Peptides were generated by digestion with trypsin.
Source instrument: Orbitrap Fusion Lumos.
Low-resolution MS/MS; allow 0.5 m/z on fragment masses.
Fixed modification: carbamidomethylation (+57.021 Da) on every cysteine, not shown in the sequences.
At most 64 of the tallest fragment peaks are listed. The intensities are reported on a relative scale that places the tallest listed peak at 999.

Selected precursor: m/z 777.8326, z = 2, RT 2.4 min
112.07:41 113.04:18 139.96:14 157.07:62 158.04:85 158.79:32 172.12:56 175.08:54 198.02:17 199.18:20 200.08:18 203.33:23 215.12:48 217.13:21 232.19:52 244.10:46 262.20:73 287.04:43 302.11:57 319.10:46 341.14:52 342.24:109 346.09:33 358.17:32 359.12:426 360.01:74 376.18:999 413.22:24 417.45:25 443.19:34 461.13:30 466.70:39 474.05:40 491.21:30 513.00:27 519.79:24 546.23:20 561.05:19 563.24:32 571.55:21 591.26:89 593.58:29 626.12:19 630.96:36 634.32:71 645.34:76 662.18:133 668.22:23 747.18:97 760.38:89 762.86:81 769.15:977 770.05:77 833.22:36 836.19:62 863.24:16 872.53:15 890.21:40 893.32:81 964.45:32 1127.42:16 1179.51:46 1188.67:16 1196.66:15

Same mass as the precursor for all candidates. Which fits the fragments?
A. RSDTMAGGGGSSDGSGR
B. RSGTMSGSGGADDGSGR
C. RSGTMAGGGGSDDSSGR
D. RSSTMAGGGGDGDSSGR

Option A: RSDTMAGGGGSSDGSGR.

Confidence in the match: 0.99
Interpreted peaks:
157.07  y1-H2O
158.04  y1-NH3
175.08  y1
215.12  y2-NH3
232.19  y2
244.10  b2
302.11  y3-NH3
319.10  y3
341.14  b3-H2O
342.24  b3-NH3
358.17  y4-H2O
359.12  b3
360.01  b3+i
376.18  y4
443.19  b4-NH3
491.21  y5
563.24  a5
591.26  b5
634.32  a6
645.34  b6-NH3
662.18  b6
769.15  precursor-H2O^2
833.22  b9
890.21  b10
893.32  y11
964.45  y12